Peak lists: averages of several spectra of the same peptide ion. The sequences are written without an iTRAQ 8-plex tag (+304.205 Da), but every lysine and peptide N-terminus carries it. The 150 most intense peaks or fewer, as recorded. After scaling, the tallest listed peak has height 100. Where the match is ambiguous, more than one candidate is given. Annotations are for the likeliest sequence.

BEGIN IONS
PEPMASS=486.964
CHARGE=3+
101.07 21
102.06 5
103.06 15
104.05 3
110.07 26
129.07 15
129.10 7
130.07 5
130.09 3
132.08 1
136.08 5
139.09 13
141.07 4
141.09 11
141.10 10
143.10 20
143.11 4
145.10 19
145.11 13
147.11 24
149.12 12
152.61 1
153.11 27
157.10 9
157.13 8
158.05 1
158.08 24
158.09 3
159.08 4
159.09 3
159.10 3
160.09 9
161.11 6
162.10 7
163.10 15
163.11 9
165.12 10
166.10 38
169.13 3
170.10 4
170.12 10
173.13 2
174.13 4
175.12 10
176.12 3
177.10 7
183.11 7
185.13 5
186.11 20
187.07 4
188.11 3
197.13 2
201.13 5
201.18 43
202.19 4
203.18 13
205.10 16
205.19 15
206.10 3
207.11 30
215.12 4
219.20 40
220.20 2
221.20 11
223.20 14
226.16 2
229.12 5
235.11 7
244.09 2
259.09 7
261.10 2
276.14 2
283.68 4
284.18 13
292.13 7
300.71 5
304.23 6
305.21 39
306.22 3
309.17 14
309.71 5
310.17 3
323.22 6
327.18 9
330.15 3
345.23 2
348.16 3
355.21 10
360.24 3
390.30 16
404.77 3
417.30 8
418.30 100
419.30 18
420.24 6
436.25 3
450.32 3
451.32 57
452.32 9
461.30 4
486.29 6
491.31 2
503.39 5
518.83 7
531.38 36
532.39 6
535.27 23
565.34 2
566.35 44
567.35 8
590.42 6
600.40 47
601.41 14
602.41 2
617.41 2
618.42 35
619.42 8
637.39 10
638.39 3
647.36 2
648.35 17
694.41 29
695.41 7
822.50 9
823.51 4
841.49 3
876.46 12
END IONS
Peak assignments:
| m/z | ion |
|---|---|
| 451.32 | y1 |
| 226.16 | y1^2 |
| 566.35 | y2 |
| 283.68 | y2^2 |
| 637.39 | y3 |
| 694.41 | y4 |
| 841.49 | y5 |
| 418.30 | b1 |
| 531.38 | b2 |
| 618.42 | b3 |
| 822.50 | b5 |
| 600.40 | b3-18 |
| 390.30 | a1 |
| 503.39 | a2 |
| 590.42 | a3 |
| 244.09 | int(GAD) |
| 276.14 | int(FGA) |
| 292.13 | int(SFG) |
| 305.21 | intact tag |
| 306.22 | intact tag M+1 |
| 419.30 | b1 M+1 |
| 452.32 | y1 M+1 |
| 532.39 | b2 M+1 |
| 567.35 | y2 M+1 |
| 601.41 | b3-18 M+1 |
| 602.41 | b3-18 M+2 |
| 619.42 | b3 M+1 |
| 638.39 | y3 M+1 |
| 695.41 | y4 M+1 |
| 823.51 | b5 M+1 |
Peptide: ILSFGADK
Estimated confidence: 99%
Mods: only the fixed ones
Formula: C53[13C]14H111N15[15N]2O18
Matched intensity: 37%
Bond coverage: 7 of 7

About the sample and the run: Organism: Escherichia coli. Dissociation method: HCD.